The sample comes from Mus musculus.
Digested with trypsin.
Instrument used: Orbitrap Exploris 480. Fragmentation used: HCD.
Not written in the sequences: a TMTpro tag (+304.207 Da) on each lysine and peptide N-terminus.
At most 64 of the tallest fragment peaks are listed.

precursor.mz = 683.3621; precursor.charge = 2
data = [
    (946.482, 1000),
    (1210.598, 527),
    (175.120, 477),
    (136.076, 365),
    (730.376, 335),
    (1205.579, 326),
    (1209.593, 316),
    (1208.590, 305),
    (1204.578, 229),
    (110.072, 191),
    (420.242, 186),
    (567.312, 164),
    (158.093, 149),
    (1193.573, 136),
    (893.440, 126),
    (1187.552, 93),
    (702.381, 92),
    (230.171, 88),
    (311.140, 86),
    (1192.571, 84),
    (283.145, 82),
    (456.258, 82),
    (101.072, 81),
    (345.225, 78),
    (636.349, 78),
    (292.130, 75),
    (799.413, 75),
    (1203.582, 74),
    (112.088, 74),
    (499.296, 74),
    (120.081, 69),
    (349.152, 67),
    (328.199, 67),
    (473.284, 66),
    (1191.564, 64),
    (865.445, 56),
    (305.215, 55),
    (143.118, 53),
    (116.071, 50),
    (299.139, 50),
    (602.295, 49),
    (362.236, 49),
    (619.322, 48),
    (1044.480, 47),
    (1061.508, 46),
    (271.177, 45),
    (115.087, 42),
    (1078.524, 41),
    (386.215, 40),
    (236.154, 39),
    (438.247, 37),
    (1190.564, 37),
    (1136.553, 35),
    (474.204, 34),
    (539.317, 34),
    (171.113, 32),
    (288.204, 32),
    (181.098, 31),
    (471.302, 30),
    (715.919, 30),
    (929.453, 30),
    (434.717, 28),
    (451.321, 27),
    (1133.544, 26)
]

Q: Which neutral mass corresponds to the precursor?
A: The value is 1364.710 Da, the product of (m/z − 1.00728) and 2.

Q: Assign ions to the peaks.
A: y(1) 175.120 | y(2) 288.204 | y(3) 345.225 | y(4) 473.284 | y(5) 636.349 | y(6) 799.413 | y(7) 946.482 | b(1) 420.242 | b(2) 567.312 | b(3) 730.376 | b(4) 893.440 | b(6) 1078.524 | y(1)-NH3 158.093 | y(2)-NH3 271.177 | y(3)-NH3 328.199 | y(4)-NH3 456.258 | y(5)-NH3 619.322 | y(7)-NH3 929.453 | a(2) 539.317 | a(3) 702.381 | a(4) 865.445 | internal GL-CO 143.118 | internal GL 171.113 | internal FY-CO 283.145 | internal YQ 292.130 | internal FY 311.140 | internal YQG 349.152 | internal FYY 474.204 | imm Q 101.072 | imm R-NH3 112.088 | imm F 120.081 | imm Y 136.076 | tag ion 305.215

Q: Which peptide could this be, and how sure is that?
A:
- DFYYQGLR | very high